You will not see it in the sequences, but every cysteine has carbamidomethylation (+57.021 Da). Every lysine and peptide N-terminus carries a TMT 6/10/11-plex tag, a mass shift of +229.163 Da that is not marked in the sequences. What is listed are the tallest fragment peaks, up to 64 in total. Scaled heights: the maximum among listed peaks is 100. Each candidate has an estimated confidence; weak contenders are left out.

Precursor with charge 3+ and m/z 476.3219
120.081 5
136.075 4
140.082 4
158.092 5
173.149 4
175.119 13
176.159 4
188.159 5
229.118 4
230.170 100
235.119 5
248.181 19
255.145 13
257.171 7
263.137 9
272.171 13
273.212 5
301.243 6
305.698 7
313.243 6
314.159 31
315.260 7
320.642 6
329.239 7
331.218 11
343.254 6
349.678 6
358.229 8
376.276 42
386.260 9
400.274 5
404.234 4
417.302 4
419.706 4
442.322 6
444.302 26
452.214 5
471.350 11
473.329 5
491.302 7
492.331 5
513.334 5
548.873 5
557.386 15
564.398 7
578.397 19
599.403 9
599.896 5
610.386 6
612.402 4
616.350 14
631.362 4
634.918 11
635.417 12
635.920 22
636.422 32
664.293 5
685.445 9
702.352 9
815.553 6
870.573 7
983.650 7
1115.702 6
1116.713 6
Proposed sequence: TIIQLKPR
Confidence: almost certain
Next best: none
Elemental formula: C60[13C]8H121N15[15N]2O15
Explained intensity: 37%
Order not shown by the fragments: L5-K6
Peak identities: y1-NH3 = 158.092 | y1 = 175.119 | whole tag = 230.170 | y2-NH3 = 255.145 | y2 = 272.171 | b1 = 331.218 | b2 = 444.302 | y6^2+ = 492.331 | y7^2+ = 548.873 | b3 = 557.386 | b6^2+ = 578.397 | y3-NH3 = 612.402 | b4 = 685.445 | y5 = 870.573 | y6 = 983.650

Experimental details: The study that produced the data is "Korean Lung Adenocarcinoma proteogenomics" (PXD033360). The sample material stems from Homo sapiens. Experimental condition: material: lung tissue; clinical group: never-smoker lung adenocarcinoma without EGFR or ALK alteration; extract: tryptic peptides, high-pH reversed-phase fraction, global proteome; fraction: 7. Proteolytic enzyme: trypsin. Peptides were fragmented with HCD and the spectra were recorded on Q Exactive.